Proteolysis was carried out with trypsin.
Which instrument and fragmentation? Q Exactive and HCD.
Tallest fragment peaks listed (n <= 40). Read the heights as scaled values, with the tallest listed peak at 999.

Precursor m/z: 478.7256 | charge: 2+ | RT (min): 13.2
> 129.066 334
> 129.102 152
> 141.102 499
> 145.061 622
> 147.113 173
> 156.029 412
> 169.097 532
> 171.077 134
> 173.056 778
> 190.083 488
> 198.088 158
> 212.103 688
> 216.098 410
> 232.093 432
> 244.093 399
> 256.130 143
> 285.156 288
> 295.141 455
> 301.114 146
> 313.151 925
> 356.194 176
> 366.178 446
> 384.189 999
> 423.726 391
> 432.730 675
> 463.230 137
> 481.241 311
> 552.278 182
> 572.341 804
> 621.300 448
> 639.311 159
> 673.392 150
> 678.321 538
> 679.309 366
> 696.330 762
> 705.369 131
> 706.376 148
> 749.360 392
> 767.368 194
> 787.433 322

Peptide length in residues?
Length: 11 residues.

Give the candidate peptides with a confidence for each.
APNTPASGANG (very high)

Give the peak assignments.
190.083 [y2 +NG] | 169.097 [b2 +AP] | 384.189 [b4 +NT] | 481.241 [b5 +P] | 552.278 [b6 +A] | 639.311 [b7 +S] | 696.330 [b8 +G] | 767.368 [b9 +A] | 173.056 [y2-NH3] | 244.093 [y3-NH3] | 301.114 [y4-NH3] | 366.178 [b4-H2O] | 463.230 [b5-H2O] | 621.300 [b7-H2O] | 678.321 [b8-H2O] | 679.309 [b8-NH3] | 749.360 [b9-H2O] | 141.102 [a2] | 356.194 [a4] | 129.066 [int. GA] | 145.061 [int. SG] | 198.088 [int. NT-H2O] | 212.103 [int. PN] | 216.098 [int. NT] | 256.130 [int. PAS] | 295.141 [int. PNT-H2O] | 313.151 [int. PNT]